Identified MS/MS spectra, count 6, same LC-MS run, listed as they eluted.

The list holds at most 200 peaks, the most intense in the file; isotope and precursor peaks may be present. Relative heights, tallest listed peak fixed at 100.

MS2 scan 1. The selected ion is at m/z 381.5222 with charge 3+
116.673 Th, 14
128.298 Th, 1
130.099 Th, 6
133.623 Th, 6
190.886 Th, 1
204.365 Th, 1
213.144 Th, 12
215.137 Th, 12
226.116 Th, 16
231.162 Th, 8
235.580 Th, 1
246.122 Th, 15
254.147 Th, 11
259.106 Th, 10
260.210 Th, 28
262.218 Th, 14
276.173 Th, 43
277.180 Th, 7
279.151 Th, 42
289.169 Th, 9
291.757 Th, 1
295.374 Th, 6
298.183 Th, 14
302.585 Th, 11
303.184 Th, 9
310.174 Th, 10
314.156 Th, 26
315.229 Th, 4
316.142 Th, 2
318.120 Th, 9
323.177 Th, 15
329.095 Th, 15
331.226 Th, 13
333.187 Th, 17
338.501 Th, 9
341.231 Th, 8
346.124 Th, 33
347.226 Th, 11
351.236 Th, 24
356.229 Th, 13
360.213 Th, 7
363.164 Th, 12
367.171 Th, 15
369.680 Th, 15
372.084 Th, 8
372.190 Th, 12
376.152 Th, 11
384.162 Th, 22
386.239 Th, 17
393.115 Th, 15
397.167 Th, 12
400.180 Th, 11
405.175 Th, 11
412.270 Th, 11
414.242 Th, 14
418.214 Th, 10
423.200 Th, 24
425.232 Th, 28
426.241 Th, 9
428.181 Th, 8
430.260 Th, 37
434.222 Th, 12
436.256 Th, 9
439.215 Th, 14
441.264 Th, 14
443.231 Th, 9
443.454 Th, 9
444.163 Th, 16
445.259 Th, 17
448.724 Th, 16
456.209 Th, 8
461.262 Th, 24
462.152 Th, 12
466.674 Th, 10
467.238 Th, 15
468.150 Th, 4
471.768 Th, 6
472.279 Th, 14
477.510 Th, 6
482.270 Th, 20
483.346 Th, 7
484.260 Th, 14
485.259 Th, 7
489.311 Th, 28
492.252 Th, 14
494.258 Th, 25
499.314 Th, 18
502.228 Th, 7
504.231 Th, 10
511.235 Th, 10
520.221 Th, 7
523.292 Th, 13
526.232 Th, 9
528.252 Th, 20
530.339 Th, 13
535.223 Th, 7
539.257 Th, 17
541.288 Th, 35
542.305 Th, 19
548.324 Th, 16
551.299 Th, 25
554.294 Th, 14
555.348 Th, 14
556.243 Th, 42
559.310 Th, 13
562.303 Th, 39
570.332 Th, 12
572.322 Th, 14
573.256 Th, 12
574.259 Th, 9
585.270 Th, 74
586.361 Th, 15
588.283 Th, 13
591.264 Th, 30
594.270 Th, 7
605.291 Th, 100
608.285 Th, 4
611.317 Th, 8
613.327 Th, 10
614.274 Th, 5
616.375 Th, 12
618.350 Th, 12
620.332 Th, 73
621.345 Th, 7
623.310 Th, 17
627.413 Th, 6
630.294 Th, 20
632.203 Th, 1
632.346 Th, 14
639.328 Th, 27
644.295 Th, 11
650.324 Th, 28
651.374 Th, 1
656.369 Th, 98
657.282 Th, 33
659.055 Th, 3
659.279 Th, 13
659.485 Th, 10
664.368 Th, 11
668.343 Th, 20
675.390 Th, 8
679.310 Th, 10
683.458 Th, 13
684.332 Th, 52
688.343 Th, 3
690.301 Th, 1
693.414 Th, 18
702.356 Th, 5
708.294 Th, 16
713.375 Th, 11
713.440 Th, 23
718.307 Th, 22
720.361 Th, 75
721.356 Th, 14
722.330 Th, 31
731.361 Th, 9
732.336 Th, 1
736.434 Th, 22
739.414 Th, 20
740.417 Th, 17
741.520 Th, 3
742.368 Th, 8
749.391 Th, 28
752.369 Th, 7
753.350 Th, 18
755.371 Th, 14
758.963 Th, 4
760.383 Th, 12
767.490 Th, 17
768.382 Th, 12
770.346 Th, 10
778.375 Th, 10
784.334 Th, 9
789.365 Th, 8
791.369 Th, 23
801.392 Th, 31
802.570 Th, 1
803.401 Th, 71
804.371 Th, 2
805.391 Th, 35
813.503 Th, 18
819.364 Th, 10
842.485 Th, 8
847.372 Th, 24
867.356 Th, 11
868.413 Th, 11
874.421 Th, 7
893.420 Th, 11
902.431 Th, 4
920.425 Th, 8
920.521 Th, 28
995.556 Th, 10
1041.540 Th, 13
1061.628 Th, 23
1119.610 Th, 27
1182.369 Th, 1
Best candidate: FKM(+15.99)PEM(+15.99)SIK, 0.90
PTMs: oxidation on M3 and oxidation on M6
Molecular formula: C50H83N11O15S2
Mass error: -5.6 ppm
Source protein: Neuroblast differentiation-associated protein AHNAK (AHNAK, Q09666)
Organism: Homo sapiens
Measured neutral mass: 1141.545 Da
Assigned peaks:
y3	347.226
y4	494.258
y5	623.310
y6	720.361
b2	276.173
b3	423.200
y5-CH4SO	559.310
y5-H2O	605.291
y6-H2O	702.356
y7-CH4SO	803.401
b6-CH4SO	732.336

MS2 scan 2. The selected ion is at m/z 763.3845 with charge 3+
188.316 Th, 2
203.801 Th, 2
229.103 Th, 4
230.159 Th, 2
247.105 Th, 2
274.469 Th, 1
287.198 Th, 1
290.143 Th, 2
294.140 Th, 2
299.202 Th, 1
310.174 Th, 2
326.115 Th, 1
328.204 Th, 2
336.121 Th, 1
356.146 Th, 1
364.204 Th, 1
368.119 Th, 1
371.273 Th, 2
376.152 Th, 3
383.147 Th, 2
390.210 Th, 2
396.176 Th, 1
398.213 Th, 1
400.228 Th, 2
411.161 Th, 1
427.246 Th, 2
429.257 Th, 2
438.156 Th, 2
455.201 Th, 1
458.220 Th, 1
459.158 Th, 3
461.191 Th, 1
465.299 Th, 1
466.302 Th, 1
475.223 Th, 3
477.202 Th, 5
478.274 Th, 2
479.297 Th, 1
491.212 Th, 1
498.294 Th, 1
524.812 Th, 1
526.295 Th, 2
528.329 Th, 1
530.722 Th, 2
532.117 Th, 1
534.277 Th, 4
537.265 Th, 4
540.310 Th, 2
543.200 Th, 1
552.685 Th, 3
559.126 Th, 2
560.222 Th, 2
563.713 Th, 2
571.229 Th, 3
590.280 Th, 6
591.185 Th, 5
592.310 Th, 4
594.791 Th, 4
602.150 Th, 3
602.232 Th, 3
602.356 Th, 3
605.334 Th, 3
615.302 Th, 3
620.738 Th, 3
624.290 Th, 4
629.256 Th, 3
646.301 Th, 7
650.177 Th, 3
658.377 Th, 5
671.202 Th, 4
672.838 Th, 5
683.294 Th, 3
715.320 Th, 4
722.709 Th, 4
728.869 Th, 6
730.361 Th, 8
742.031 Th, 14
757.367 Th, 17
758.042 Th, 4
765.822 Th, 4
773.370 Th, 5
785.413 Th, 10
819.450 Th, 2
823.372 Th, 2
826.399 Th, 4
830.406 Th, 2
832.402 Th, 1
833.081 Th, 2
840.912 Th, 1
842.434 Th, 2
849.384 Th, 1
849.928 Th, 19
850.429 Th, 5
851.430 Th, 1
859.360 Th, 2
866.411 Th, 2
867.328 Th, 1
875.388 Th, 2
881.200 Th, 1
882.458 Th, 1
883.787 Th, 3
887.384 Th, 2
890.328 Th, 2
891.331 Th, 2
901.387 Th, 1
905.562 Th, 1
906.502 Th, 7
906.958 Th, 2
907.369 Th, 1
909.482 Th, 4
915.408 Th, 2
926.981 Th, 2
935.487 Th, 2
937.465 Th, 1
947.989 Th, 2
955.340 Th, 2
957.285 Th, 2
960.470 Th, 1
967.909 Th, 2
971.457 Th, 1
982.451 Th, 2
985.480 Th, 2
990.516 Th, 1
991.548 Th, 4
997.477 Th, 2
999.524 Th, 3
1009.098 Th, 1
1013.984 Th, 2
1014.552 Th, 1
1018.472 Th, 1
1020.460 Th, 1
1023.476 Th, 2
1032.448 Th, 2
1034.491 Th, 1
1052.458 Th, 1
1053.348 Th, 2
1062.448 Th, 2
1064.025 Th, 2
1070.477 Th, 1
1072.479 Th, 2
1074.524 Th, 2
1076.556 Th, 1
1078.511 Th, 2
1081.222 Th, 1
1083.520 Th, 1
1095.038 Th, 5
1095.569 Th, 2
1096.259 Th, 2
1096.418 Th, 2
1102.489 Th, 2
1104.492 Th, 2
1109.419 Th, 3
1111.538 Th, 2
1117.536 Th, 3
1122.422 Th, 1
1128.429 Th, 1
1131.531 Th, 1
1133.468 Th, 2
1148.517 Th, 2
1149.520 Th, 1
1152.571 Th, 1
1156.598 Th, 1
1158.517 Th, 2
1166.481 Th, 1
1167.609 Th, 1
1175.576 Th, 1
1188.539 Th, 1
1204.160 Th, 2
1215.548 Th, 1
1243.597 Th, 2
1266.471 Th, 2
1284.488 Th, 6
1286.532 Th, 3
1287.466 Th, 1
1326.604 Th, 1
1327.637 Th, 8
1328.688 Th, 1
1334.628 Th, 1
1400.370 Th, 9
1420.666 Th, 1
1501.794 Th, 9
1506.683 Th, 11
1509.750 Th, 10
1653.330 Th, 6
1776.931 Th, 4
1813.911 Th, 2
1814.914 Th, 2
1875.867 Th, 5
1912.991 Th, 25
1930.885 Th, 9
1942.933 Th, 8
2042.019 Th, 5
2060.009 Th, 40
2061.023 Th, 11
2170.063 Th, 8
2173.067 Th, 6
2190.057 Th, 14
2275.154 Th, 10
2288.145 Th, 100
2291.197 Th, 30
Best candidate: VEM(+15.99)TLEILNEKEADERPAGK, 0.90
PTMs: oxidation on M3
Molecular formula: C96H162N26O36S
Mass error: -2.1 ppm
Source protein: Myoferlin (MYOF, Q9NZM1)
Organism: Homo sapiens
Measured neutral mass: 2287.132 Da
Assigned peaks:
y5	528.329
y11++	615.302
y13++	728.869
y14++	785.413
y15++	849.928
y17	1912.991
y18	2060.009
y19++	1095.038
y19+++	730.361
b3	376.152
b4	477.202
b5	590.280
b7	832.402
y8-NH3	826.399
y10-NH3	1083.520
y12-NH3	1326.604
y15-H2O++	840.912
y17-H2O++	947.989
y18-H2O	2042.019
b18-NH3++	1034.491
precursor-H2O+++	757.367
precursor	2288.145
internal EKEA	458.220
internal EM(+15.99)TL	491.212
y15++ iso1	850.429
y18 iso1	2061.023

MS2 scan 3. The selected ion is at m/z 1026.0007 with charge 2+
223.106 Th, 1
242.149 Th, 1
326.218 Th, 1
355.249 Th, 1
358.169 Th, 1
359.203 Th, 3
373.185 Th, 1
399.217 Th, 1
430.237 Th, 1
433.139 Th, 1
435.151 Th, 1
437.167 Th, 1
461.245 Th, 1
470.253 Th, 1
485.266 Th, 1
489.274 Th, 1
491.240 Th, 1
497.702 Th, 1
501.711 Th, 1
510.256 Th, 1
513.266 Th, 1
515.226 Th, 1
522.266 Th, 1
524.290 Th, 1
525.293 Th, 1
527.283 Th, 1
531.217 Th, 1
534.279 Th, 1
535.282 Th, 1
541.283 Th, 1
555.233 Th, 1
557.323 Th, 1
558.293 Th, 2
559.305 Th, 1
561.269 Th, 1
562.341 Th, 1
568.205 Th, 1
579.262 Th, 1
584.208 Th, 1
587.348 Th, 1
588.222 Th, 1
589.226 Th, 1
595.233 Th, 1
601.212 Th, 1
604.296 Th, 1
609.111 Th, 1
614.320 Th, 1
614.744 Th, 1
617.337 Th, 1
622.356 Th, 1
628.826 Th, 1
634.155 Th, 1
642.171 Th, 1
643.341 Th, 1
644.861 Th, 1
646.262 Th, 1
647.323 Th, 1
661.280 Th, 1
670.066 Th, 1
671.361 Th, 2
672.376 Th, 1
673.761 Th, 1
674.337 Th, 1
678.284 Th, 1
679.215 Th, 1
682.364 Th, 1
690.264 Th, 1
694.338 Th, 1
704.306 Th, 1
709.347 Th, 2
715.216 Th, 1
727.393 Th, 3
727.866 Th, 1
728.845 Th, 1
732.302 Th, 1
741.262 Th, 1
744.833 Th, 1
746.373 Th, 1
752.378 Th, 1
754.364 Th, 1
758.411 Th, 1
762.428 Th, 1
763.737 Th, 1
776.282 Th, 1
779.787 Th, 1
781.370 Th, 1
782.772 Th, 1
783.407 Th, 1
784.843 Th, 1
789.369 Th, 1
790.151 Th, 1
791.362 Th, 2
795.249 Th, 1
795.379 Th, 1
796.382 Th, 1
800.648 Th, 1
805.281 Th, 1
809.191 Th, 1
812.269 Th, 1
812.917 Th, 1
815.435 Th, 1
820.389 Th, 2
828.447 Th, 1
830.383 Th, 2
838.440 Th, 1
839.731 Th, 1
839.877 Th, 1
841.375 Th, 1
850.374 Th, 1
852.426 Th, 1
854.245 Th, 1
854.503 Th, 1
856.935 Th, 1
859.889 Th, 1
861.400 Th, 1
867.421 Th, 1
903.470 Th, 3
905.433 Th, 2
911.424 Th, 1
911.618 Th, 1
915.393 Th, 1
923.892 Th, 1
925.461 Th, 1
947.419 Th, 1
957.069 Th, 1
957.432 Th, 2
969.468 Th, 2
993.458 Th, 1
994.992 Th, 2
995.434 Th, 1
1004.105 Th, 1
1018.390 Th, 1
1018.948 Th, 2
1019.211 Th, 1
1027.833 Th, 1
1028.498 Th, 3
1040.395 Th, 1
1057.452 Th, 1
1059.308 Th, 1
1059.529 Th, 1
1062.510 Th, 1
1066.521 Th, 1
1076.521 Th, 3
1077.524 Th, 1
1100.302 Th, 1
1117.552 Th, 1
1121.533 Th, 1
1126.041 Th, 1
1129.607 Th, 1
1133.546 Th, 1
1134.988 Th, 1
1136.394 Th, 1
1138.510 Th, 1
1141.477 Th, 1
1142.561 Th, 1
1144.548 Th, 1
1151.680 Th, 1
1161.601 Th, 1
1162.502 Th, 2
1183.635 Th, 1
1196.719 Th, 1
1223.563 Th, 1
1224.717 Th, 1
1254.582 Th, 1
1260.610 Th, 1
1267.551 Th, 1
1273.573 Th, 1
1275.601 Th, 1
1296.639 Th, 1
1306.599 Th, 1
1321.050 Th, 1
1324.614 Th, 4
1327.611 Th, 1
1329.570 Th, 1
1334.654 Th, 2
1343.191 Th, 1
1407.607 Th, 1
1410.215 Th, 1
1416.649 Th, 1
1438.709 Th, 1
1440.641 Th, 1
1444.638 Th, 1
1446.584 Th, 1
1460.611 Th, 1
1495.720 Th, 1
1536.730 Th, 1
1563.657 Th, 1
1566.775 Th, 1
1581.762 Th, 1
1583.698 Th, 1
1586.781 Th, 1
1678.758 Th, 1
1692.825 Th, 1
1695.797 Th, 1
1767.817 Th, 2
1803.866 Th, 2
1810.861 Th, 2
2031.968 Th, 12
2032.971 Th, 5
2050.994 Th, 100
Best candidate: LQLDGSLTM(+15.99)SSSGSLQASPR, 0.90
PTMs: oxidation on M9
Molecular formula: C83H143N25O33S
Mass error: -6.5 ppm
Source protein: Enhancer of mRNA-decapping protein 4 (EDC4, Q6P2E9)
Organism: Homo sapiens
Measured neutral mass: 2049.987 Da
Assigned peaks:
y3	359.203
y4	430.237
y5	558.293
y7	758.411
y8	815.435
y11	1076.521
y12	1223.563
y13	1324.614
y16	1581.762
y18++	905.433
y19++	969.468
b2	242.149
b4	470.253
b5	527.283
b6	614.320
b7	727.393
b8	828.447
b10	1062.510
b17	1692.825
y13-CH4SO	1260.610
y13-H2O	1306.599
y15-NH3++	754.364
y17-H2O	1678.758
y17-H2O++	839.877
b5-NH3	510.256
b13-H2O	1275.601
precursor	2050.994
y11 iso1	1077.524

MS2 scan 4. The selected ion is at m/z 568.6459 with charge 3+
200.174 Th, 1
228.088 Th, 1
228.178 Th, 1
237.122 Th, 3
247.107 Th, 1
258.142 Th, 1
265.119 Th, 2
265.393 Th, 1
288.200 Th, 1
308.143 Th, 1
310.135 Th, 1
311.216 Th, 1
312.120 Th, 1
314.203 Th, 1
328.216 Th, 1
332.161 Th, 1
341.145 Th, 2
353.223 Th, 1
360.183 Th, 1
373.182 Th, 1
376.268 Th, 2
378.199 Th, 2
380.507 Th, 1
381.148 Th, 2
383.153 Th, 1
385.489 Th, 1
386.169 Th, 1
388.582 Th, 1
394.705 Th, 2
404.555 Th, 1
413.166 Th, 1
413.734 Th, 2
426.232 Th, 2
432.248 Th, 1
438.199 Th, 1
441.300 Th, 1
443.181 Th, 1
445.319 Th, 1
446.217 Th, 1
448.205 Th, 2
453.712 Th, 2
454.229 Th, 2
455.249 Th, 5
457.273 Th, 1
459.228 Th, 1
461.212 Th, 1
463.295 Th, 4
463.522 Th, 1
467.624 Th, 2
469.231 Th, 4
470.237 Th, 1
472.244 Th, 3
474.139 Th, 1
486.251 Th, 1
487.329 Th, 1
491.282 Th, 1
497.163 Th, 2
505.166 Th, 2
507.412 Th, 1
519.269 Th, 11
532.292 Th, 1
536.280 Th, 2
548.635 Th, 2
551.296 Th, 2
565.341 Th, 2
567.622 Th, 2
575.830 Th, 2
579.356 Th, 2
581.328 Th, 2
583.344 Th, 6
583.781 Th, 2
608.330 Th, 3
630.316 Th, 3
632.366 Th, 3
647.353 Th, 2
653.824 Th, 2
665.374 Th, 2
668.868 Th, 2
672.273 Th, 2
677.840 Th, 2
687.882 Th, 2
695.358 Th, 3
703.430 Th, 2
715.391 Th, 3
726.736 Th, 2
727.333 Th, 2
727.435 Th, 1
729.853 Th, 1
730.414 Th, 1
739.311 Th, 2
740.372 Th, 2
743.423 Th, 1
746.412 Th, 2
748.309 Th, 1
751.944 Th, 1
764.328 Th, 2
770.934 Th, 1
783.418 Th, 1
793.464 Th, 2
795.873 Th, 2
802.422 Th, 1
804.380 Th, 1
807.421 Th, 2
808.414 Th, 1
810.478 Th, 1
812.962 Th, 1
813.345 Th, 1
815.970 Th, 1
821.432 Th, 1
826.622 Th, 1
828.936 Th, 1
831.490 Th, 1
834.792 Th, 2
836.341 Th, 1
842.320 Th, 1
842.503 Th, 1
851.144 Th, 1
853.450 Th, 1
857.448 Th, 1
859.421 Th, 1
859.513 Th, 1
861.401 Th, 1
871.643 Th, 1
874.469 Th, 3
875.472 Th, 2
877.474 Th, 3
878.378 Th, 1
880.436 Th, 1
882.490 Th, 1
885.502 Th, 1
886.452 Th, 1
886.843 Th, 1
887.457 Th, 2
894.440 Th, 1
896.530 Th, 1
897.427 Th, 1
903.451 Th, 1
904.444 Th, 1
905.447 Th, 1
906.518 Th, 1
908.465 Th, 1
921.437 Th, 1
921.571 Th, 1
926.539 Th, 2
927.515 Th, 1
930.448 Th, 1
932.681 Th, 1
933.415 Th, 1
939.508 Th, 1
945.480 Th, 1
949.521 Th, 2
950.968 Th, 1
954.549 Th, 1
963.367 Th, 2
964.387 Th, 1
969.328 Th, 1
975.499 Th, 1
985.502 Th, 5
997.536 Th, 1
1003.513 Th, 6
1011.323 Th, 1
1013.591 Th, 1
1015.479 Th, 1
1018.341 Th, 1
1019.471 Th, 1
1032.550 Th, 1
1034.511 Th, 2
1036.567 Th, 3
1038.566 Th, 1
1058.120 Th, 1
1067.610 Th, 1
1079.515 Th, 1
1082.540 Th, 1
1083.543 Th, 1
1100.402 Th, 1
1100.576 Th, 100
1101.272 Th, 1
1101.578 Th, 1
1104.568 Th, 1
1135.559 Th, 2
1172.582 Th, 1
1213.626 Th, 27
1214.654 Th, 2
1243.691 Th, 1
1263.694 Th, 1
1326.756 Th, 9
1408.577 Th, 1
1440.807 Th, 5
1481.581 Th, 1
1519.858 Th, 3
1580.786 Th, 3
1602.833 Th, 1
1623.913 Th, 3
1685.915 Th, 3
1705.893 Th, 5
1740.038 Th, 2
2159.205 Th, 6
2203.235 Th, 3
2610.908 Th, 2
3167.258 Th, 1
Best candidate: YTIIIPENLKPQM(+15.99)K, 0.99
PTMs: oxidation on M13
Molecular formula: C78H130N18O22S
Mass error: -9.9 ppm
Source protein: Cytoplasmic aconitate hydratase (ACO1, P21399)
Organism: Homo sapiens
Measured neutral mass: 1702.916 Da
Assigned peaks:
y4	519.269
y5	647.353
y7	874.469
y8	1003.513
y9	1100.576
y11	1326.756
y13++	770.934
b2	265.119
b3	378.199
b4	491.282
y5-NH3	630.316
y6-NH3	743.423
y7-CH4SO	810.478
y7-NH3	857.448
y8-H2O	985.502
b2-H2O	247.107
a2	237.122
internal PEN	341.145
internal IPEN	454.229
y7 iso1	875.472
y9 iso1	1101.578

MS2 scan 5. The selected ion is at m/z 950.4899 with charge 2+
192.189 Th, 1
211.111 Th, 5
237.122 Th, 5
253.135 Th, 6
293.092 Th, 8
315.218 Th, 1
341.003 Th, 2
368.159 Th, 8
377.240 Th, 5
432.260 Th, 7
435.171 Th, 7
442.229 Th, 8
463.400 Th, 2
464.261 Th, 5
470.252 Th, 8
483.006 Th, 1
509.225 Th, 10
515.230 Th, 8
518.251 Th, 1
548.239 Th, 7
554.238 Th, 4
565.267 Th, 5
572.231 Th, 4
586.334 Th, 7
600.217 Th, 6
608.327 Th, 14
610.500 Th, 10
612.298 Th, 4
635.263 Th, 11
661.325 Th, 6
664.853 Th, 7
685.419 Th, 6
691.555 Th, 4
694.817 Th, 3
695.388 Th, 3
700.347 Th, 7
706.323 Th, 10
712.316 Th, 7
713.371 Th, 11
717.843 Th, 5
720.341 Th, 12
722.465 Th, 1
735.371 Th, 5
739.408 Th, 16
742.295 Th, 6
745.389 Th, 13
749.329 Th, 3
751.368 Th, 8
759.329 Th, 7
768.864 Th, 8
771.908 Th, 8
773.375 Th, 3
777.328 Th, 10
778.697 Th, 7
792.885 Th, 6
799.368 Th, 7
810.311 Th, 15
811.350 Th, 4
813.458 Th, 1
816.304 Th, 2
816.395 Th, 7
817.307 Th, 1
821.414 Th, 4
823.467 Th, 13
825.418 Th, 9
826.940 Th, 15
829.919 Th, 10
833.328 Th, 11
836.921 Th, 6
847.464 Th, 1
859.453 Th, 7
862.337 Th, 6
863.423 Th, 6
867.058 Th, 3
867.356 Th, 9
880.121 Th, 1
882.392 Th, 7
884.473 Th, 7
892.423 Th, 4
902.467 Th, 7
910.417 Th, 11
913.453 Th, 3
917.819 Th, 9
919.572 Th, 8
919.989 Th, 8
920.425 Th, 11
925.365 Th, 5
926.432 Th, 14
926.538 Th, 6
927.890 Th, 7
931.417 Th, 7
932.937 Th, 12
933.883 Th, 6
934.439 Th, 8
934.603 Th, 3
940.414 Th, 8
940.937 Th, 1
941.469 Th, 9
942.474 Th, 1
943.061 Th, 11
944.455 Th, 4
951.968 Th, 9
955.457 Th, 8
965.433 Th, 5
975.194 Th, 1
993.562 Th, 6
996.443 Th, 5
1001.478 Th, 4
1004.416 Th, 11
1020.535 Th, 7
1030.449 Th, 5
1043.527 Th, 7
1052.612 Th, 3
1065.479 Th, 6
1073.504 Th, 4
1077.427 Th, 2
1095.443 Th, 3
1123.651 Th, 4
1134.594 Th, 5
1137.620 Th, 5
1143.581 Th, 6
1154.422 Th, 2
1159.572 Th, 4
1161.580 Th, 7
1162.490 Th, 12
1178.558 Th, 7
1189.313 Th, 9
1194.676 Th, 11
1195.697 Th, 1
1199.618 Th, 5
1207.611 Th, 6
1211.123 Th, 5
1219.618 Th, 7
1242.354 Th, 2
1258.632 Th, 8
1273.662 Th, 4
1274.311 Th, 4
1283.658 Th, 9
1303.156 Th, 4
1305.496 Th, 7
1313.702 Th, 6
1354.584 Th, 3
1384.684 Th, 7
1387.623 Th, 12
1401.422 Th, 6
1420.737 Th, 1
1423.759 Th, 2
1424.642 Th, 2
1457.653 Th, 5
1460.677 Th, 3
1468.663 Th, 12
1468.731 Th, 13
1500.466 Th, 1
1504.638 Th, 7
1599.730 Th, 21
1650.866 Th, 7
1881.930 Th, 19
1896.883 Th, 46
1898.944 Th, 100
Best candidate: EM(+15.99)ASLSAAAITVPPSVPSR, 0.90
PTMs: oxidation on M2
Molecular formula: C81H138N22O28S
Mass error: -6.3 ppm
Source protein: Protein diaphanous homolog 1 (DIAPH1, O60610)
Organism: Homo sapiens
Measured neutral mass: 1898.965 Da
Assigned peaks:
y7	739.408
y10	1052.612
y11	1123.651
y12	1194.676
b5	548.239
b6	635.263
b12	1161.580
b13	1258.632
b8-H2O	759.329
b12-H2O	1143.581

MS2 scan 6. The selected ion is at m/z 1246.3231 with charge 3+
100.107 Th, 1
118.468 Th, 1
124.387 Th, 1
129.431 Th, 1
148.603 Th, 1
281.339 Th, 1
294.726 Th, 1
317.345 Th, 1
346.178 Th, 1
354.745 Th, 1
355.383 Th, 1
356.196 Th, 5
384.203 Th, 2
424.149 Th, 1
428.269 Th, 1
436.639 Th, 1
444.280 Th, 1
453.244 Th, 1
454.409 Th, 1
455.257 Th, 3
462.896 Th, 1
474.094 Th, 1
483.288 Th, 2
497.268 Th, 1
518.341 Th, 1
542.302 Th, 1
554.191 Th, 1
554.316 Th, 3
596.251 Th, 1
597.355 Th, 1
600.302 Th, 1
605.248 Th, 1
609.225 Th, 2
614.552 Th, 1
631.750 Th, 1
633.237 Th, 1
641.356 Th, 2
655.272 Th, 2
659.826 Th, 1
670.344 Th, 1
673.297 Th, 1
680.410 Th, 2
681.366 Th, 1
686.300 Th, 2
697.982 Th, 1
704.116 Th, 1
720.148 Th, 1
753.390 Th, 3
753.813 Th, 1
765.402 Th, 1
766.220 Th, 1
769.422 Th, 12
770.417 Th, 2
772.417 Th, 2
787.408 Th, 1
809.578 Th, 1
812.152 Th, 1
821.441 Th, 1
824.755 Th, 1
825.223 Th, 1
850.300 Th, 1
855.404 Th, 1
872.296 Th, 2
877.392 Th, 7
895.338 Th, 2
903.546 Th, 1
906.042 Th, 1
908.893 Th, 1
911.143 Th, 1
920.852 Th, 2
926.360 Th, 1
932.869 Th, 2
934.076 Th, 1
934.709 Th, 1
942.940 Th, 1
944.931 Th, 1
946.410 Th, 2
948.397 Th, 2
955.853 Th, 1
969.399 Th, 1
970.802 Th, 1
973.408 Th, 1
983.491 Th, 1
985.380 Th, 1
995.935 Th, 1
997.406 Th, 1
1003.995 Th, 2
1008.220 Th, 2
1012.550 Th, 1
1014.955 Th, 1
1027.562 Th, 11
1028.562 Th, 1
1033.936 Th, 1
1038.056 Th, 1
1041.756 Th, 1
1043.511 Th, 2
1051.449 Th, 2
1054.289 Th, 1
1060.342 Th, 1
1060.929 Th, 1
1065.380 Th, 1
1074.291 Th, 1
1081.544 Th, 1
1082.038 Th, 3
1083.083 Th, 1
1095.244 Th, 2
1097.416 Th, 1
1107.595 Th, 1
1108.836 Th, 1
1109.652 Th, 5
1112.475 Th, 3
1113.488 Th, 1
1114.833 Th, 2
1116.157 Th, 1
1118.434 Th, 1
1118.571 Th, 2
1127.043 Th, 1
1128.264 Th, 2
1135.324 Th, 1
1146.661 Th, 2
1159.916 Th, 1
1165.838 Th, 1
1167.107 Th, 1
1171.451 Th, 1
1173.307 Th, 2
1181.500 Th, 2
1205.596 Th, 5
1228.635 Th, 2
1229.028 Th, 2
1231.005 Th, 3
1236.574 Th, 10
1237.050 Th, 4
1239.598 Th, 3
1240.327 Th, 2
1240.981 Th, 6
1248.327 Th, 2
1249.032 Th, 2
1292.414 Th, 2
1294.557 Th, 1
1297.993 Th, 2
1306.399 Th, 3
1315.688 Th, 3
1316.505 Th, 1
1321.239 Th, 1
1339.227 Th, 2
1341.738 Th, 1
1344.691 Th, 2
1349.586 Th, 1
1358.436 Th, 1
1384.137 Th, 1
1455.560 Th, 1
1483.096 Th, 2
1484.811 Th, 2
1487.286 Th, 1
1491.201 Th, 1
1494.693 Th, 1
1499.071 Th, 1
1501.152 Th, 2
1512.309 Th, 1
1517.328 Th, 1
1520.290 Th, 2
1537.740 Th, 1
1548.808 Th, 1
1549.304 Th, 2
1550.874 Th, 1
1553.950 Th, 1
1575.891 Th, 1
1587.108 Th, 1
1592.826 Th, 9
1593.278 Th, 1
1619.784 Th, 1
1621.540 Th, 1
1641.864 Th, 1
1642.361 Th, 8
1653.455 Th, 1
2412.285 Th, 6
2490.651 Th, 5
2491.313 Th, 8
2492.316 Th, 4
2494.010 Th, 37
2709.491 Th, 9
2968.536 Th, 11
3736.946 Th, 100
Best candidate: ANVAVVSGAPLQGQLVARPSSINYM(+15.99)VAPVTGNDVGIR, 0.90
PTMs: oxidation on M25
Molecular formula: C162H270N48O51S
Mass error: -6.8 ppm
Source protein: Syntenin-1 (SDCBP, O00560)
Organism: Homo sapiens
Measured neutral mass: 3735.947 Da
Assigned peaks:
y10	1027.562
y13	1344.691
y20++	1081.544
y25++	1315.688
y28	2968.536
y28++	1484.811
y29++	1520.290
y30++	1548.808
y32++	1641.864
b4	356.196
b5	455.257
b6	554.316
b7	641.356
b9	769.422
b12	1107.595
b17	1575.891
b8-NH3	681.366
precursor-H2O+++	1240.327
precursor	3736.946
y10 iso1	1028.562
y20++ iso1	1082.038

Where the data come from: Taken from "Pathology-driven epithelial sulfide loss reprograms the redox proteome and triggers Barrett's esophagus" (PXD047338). In terms of species, the sample is from Homo sapiens. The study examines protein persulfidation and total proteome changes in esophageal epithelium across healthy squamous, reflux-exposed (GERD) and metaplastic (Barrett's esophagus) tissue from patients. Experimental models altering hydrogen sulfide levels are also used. Recorded for this sample: material: esophageal biopsy. The peptides come from proteins digested with trypsin. Acquired on timsTOF Pro 2.